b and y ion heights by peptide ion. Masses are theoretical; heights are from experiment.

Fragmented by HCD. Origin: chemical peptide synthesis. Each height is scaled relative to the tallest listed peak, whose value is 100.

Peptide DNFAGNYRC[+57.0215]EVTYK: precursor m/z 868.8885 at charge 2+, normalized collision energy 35
147.113 / 54 (y1)
230.077 / 100 (b2)
310.176 / 56 (y2)
377.146 / 30 (b3)
411.224 / 32 (y3)
448.183 / 5 (b4)
505.204 / 2 (b5)
510.292 / 8 (y4)
614.246 / 1 (b10^2)
616.790 / 1 (y9^2)
619.247 / 1 (b6)
639.335 / 2 (y5)
645.301 / 4 (y10^2)
680.819 / 4 (y11^2)
714.304 / 1 (b12^2)
754.354 / 6 (y12^2)
782.310 / 1 (b7)
799.365 / 3 (y6)
811.375 / 6 (y13^2)
938.411 / 6 (b8)
955.467 / 4 (y7)
1118.530 / 3 (y8)
1227.485 / 20 (b10)
1232.573 / 4 (y9)
1289.594 / 12 (y10)
1326.553 / 5 (b11)
1360.631 / 9 (y11)
1427.601 / 4 (b12)

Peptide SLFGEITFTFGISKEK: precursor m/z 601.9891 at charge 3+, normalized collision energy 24
147.113 / 1 (y1)
201.123 / 15 (b2)
276.155 / 1 (y2)
348.192 / 2 (b3)
404.250 / 1 (y3)
404.732 / 1 (y7^2)
405.213 / 1 (b4)
455.256 / 1 (y8^2)
491.282 / 1 (y4)
528.790 / 1 (y9^2)
534.256 / 1 (b5)
579.314 / 2 (y10^2)
604.366 / 1 (y5)
635.856 / 3 (y11^2)
647.340 / 1 (b6)
661.388 / 1 (y6)
700.377 / 3 (y12^2)
728.888 / 28 (y13^2)
802.422 / 100 (y14^2)
808.456 / 1 (y7)
858.964 / 1 (y15^2)
909.504 / 1 (y8)
1056.572 / 1 (y9)
1157.620 / 2 (y10)
1270.704 / 1 (y11)

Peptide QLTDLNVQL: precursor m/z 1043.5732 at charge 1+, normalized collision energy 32
242.150 / 100 (b2)
260.160 / 44 (y2)
343.198 / 17 (b3)
458.225 / 92 (b4)
571.309 / 37 (b5)
685.352 / 33 (b6)
784.420 / 18 (b7)

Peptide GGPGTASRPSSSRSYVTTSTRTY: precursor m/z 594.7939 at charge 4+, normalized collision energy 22
115.050 / 7 (b2)
182.081 / 4 (y1)
212.103 / 7 (b3)
269.124 / 16 (b4)
314.158 / 2 (y5^2)
342.675 / 5 (b8^2)
364.682 / 3 (y6^2)
370.172 / 14 (b5)
415.206 / 3 (y7^2)
441.209 / 5 (b6)
516.590 / 3 (b16^3)
540.278 / 5 (y4)
550.273 / 3 (b17^3)
564.944 / 2 (y15^3)
616.978 / 5 (y16^3)
627.310 / 9 (y5)
645.989 / 49 (y17^3)
646.649 / 13 (b20^3)
669.668 / 97 (y18^3)
703.350 / 69 (y19^3)
722.358 / 100 (y20^3)
728.357 / 7 (y6)
754.708 / 38 (y21^3)
774.382 / 5 (b16^2)
824.906 / 3 (b17^2)
829.405 / 5 (y7)
846.913 / 8 (y15^2)
875.429 / 2 (b18^2)

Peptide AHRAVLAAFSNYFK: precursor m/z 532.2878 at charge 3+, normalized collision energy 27
147.113 / 9 (y1)
209.103 / 4 (b2)
218.624 / 3 (b4^2)
268.159 / 41 (b5^2)
294.181 / 12 (y2)
324.701 / 72 (b6^2)
360.219 / 100 (b7^2)
365.204 / 2 (b3)
395.738 / 70 (b8^2)
403.198 / 21 (y6^2)
436.242 / 6 (b4)
438.716 / 2 (y7^2)
457.245 / 6 (y3)
469.272 / 11 (b9^2)
474.235 / 4 (y8^2)
512.788 / 5 (b10^2)
535.310 / 48 (b5)
569.809 / 6 (b11^2)
571.287 / 16 (y4)
648.394 / 38 (b6)
651.341 / 7 (b12^2)
658.320 / 81 (y5)
693.880 / 8 (y12^2)
719.431 / 45 (b7)
790.468 / 44 (b8)
805.388 / 85 (y6)
876.425 / 72 (y7)
937.537 / 2 (b9)
947.462 / 49 (y8)
1060.546 / 9 (y9)

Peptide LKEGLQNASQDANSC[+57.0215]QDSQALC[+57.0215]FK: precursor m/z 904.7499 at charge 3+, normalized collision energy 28
147.113 / 15 (y1)
242.186 / 13 (b2)
294.181 / 42 (y2)
371.229 / 7 (b3)
428.250 / 11 (b4)
454.212 / 100 (y3)
484.729 / 3 (y8^2)
541.334 / 12 (b5)
567.296 / 47 (y4)
592.799 / 17 (b11^2)
628.318 / 6 (b12^2)
628.774 / 13 (y10^2)
638.333 / 47 (y5)
669.393 / 18 (b6)
672.290 / 7 (y11^2)
685.339 / 14 (b13^2)
728.855 / 23 (b14^2)
766.392 / 21 (y6)
783.436 / 12 (b7)
808.870 / 5 (b15^2)
853.424 / 51 (y7)
872.900 / 8 (b16^2)
930.413 / 10 (b17^2)
941.505 / 15 (b9)
965.407 / 6 (y17^2)
968.451 / 69 (y8)
973.929 / 5 (b18^2)
1037.958 / 6 (b19^2)
1069.564 / 12 (b10)
1073.477 / 6 (b20^2)
1096.509 / 41 (y9)
1184.591 / 17 (b11)
1255.628 / 23 (b12)
1256.540 / 37 (y10)
1343.572 / 38 (y11)
1369.671 / 17 (b13)
1456.703 / 6 (b14)
1457.615 / 22 (y12)